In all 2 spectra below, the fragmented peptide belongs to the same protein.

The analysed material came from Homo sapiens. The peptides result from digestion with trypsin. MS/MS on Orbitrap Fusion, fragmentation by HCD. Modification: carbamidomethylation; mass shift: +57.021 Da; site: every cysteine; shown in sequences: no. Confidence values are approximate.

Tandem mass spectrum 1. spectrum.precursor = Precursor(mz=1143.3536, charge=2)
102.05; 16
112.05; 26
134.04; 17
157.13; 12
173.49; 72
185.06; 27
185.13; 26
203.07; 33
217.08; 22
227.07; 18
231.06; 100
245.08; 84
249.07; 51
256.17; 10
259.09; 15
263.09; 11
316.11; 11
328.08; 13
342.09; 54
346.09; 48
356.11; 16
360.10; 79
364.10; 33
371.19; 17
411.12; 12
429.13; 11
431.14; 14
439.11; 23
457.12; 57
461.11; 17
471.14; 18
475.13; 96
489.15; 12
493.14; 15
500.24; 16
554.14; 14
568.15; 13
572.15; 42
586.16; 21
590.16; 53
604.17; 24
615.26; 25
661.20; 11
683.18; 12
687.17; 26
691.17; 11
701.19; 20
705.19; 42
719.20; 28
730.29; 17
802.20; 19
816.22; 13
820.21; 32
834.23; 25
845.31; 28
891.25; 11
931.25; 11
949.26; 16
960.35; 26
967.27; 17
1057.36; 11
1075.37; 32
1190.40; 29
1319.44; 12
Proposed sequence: LAADEDDDDDDEEDDDEDDD
How sure: 0.99
Peak annotations:
* 102.05 = imm E
* 134.04 = y1
* 157.13 = a2
* 185.13 = b2
* 217.08 = int. DE-CO
* 227.07 = int. DE-H2O
* 231.06 = y2-H2O
* 245.08 = int. DE
* 249.07 = y2
* 256.17 = b3
* 259.09 = int. EE
* 316.11 = int. ADE
* 342.09 = int. DED-H2O
* 346.09 = y3-H2O
* 360.10 = int. DED
* 364.10 = y3
* 371.19 = b4
* 431.14 = int. ADED
* 461.11 = int. DDDD
* 475.13 = y4-H2O
* 489.15 = int. DDEE
* 493.14 = y4
* 500.24 = b5
* 590.16 = y5-H2O
* 615.26 = b6
* 705.19 = y6-H2O
* 730.29 = b7
* 820.21 = y7-H2O
* 845.31 = b8
* 949.26 = y8-H2O
* 960.35 = b9
* 967.27 = y8
* 1057.36 = b10-H2O
* 1075.37 = b10
* 1190.40 = b11
* 1319.44 = b12

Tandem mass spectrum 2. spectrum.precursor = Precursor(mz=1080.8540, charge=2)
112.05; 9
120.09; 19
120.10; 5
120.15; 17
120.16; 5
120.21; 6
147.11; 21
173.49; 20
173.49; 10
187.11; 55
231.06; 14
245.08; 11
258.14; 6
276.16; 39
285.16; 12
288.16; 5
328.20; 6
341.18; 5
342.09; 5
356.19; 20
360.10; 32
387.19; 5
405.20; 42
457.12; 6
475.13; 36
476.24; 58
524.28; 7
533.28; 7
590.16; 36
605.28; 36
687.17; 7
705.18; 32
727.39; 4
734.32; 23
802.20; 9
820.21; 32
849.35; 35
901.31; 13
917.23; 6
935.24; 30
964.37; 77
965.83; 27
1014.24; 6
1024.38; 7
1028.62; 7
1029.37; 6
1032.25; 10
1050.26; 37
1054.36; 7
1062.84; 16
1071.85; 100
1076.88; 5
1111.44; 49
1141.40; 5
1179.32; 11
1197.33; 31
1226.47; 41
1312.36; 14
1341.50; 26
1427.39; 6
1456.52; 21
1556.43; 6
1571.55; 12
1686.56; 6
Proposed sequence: DDEDDDDDDFDDEEAEEK
How sure: 0.99
Peak annotations:
* 147.11 = y1
* 231.06 = b2
* 245.08 = int. DE
* 258.14 = y2-H2O
* 276.16 = y2
* 342.09 = b3-H2O
* 360.10 = b3
* 387.19 = y3-H2O
* 405.20 = y3
* 457.12 = b4-H2O
* 475.13 = b4
* 476.24 = y4
* 590.16 = b5
* 605.28 = y5
* 687.17 = b6-H2O
* 705.18 = b6
* 734.32 = y6
* 802.20 = b7-H2O
* 820.21 = b7
* 849.35 = y7
* 901.31 = y15++
* 917.23 = b8-H2O
* 935.24 = b8
* 964.37 = y8
* 965.83 = y16++
* 1032.25 = b9-H2O
* 1050.26 = b9
* 1071.85 = precursor-H2O++
* 1111.44 = y9
* 1179.32 = b10-H2O
* 1197.33 = b10
* 1226.47 = y10
* 1312.36 = b11
* 1341.50 = y11
* 1427.39 = b12
* 1456.52 = y12
* 1556.43 = b13
* 1571.55 = y13

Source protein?
Nucleophosmin (NPM1, P06748).

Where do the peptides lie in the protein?
LAADEDDDDDDEEDDDEDDD (158-177), DDEDDDDDDFDDEEAEEK (172-189).

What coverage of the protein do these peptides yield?
Of the 294 residues in the protein, the peptides cover 32, or 11%.